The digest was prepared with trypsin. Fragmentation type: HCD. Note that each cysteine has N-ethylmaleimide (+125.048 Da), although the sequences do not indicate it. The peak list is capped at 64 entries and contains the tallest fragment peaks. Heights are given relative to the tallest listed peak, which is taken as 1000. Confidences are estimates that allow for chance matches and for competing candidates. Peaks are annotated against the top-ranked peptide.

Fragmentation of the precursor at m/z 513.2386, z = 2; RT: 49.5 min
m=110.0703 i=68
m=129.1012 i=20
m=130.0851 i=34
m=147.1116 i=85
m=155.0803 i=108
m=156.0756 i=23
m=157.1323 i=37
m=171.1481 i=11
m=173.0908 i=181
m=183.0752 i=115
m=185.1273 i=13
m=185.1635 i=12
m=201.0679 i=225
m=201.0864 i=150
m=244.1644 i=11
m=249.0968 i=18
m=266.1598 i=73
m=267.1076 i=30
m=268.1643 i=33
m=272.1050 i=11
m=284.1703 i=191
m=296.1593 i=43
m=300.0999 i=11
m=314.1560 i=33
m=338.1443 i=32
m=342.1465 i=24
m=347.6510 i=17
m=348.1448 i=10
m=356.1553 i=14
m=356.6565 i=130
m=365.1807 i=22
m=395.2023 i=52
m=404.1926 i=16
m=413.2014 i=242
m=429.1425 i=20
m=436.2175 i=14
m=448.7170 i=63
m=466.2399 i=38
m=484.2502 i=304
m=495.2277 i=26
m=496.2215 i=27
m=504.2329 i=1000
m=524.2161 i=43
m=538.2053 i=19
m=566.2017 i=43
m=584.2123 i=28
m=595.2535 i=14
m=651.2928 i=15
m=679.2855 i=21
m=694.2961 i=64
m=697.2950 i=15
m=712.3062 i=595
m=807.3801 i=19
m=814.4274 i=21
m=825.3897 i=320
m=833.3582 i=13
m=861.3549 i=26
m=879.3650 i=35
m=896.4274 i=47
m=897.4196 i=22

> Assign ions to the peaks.
- 147.1116: y1
- 284.1703: y2
- 484.2502: y4
- 712.3062: y5
- 356.6565: y5^2+
- 825.3897: y6
- 413.2014: y6^2+
- 896.4274: y7
- 448.7170: y7^2+
- 201.0864: b2
- 879.3650: b7
- 129.1012: y1-H2O
- 130.0851: y1-NH3
- 266.1598: y2-H2O
- 395.2023: y3-H2O
- 466.2399: y4-H2O
- 694.2961: y5-H2O
- 347.6510: y5-H2O^2+
- 348.1448: y5-NH3^2+
- 807.3801: y6-H2O
- 404.1926: y6-H2O^2+
- 183.0752: b2-H2O
- 296.1593: b3-H2O
- 524.2161: b4-H2O
- 595.2535: b5-H2O
- 861.3549: b7-H2O
- 173.0908: a2
- 504.2329: parent-H2O^2+
- 157.1323: internal AL-CO
- 185.1273: internal AL
- 249.0968: internal EH-H2O
- 267.1076: internal EH
- 272.1050: internal CA-CO
- 300.0999: internal CA
- 338.1443: internal AEH
- 342.1465: internal LC
- 429.1425: internal CAE
- 566.2017: internal CAEH
- 110.0703: imm. H

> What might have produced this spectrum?
EALCAEHK
Conf.: confident
Not ruled out: n/a

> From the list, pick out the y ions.
y1, y2, y4, y5, y6 and y7.

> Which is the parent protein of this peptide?
40S ribosomal protein S12 (Rt10032_c07g3032, A0A511KGH5, Rhodotorula toruloides), residues 83 to 90; the same sequence is also encoded elsewhere (other genes: 3).

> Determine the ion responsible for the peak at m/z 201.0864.
m/z 201.0864 is labelled b2, which refers to the first 2 residues (EA), charge 1+.

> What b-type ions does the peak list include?
b2 and b7.